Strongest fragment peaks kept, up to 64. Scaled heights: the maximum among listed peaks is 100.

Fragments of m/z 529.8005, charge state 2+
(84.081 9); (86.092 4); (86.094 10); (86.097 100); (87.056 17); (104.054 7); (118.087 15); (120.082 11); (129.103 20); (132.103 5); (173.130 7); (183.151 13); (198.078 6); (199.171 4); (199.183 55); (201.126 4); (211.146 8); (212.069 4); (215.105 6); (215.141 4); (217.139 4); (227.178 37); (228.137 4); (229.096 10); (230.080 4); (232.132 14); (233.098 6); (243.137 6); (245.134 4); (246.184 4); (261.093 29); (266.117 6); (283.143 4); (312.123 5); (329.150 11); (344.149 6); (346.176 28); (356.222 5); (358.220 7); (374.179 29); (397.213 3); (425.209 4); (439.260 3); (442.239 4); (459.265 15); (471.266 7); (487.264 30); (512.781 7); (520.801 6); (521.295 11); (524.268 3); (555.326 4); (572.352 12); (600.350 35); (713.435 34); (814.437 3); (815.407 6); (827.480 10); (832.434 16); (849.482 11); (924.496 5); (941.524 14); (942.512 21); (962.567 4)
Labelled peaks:
Imm-L/I	86.097
Imm-N	87.056
Imm-M	104.054
y1	118.087
a2	199.183
y2-NH3	215.105
EL-CO internal	215.141
IM-CO internal	217.139
b2	227.178
IN internal	228.137
NN internal	229.096
y2	232.132
ME-CO internal	233.098
EL internal	243.137
IM internal	245.134
ME internal	261.093
y3-NH3	329.150
y3	346.176
ELI internal	356.222
b3	358.220
IME internal	374.179
y4-NH3	442.239
y4	459.265
b4	487.264
precursor-H2O++	520.801
precursor-NH3++	521.295
y5-NH3	555.326
y5	572.352
b5	600.350
b6	713.435
y7-NH3	815.407
b7	827.480
y7	832.434
b8-NH3	924.496
b8	941.524
Proposed peptide: LIMELINNV, probability 0.99
Chemical formula: C47H83N11O14S; Mass error: +2.2 ppm; Intensity explained: 75%; Bond coverage: 7 of 8; Order taken from the database: none

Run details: The sample is from Homo sapiens. The sample: run type: fraction series; strain: SK-N-MC expressing HLA-A*02:01; material: cells; health: Ewing sarcoma; treatment: interferon gamma; dose: 100 IU/mL; time: 24 h; extract: HLA class I peptides (bb7.2 immunoprecipitation); fraction: 3. The workflow contained no protease digestion step. The instrument in this experiment was Orbitrap Fusion; ions were fragmented by HCD.